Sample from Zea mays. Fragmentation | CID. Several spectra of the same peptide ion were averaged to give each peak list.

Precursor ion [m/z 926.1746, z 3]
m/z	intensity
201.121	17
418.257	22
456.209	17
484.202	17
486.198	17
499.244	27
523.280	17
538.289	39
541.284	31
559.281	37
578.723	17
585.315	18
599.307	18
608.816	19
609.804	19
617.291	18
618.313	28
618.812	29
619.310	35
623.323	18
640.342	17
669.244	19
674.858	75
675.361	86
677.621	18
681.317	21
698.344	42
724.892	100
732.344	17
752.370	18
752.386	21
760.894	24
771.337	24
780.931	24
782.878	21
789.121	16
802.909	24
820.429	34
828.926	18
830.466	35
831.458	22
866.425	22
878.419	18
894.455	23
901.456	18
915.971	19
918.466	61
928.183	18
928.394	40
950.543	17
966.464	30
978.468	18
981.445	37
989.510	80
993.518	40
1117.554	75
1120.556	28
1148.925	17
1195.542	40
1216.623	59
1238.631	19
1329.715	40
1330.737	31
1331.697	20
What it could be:
- GLVGQNEPVVNQLVLVQAEEELALSK	0.90
Modifications: none
Formula: C122H206N32O41
Bond coverage: 9 of 25
Peak identities: 201.12 [y(4)-NH3²⁺] | 418.26 [y(4)] | 538.29 [int PVVNQ] | 559.28 [y(10)²⁺] | 608.82 [y(11)²⁺] | 681.32 [b(7)-NH3] | 698.34 [b(7)] | 894.46 [b(9)] | 901.46 [y(8)-NH3] | 918.47 [y(8)] | 989.51 [y(9)] | 993.52 [b(10)] | 1117.55 [y(10)] | 1216.62 [y(11)] | 1329.72 [y(12)] | 1330.74 [y(12) isotope] | 1331.70 [b(13)-NH3]